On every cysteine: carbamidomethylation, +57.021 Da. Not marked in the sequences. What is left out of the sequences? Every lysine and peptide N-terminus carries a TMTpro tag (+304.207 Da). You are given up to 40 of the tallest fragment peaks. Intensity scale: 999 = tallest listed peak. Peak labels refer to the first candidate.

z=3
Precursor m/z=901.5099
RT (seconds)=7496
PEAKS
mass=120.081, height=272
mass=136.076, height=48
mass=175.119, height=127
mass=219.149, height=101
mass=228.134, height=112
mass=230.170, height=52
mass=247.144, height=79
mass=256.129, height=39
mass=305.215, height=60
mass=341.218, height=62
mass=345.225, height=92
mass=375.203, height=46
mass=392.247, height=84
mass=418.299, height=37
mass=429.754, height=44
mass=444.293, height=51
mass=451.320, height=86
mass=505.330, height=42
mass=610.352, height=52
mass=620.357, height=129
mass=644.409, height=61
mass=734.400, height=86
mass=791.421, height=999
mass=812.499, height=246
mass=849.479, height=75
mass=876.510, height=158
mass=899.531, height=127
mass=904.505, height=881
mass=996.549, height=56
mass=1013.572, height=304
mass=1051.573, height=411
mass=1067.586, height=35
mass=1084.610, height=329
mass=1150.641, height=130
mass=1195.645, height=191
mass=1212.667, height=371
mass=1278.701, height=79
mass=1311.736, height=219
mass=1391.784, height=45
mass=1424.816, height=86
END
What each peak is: 175.119 = y1 +R, 345.225 = y3 +GL, 444.293 = y4 +V, 644.409 = y6 +SL, 812.499 = y8 +PA, 899.531 = y9 +S, 1013.572 = y10 +N, 1084.610 = y11 +A, 1212.667 = y12 +Q, 1311.736 = y13 +V, 1424.816 = y14 +L, 392.247 = b1 +S, 505.330 = b2 +I, 620.357 = b3 +D, 734.400 = b4 +N, 791.421 = b5 +G, 904.505 = b6 +I, 1051.573 = b7 +F, 1150.641 = b8 +V, 1278.701 = b9 +Q, 1391.784 = b10 +L, 996.549 = y10-NH3, 1067.586 = y11-NH3, 1195.645 = y12-NH3, 876.510 = a6, 219.149 = internal FV-CO, 228.134 = internal VQ, 247.144 = internal FV, 256.129 = internal SPA, 341.218 = internal VQL, 375.203 = internal FVQ, 120.081 = F immonium, 305.215 = tag ion
Plausible peptides:
1. SIDNGIFVQLVQANSPASLVGLR, high
Molecular formula: C114[13C]7H201N31[15N]2O36
Calculated mass: 2701.5088 Da
Error: -0.3 ppm
Explained intensity: 94%
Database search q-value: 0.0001
Measured neutral mass: 2701.508 Da
Residues whose order the peaks leave open: P16-A17, S18-L19, G21-L22

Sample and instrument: This one is from Mus musculus. Experimental condition: material: chondrocytes; extract: total protein (unenriched); fraction: 07. Proteins were digested with trypsin. The instrument was Orbitrap Fusion Lumos.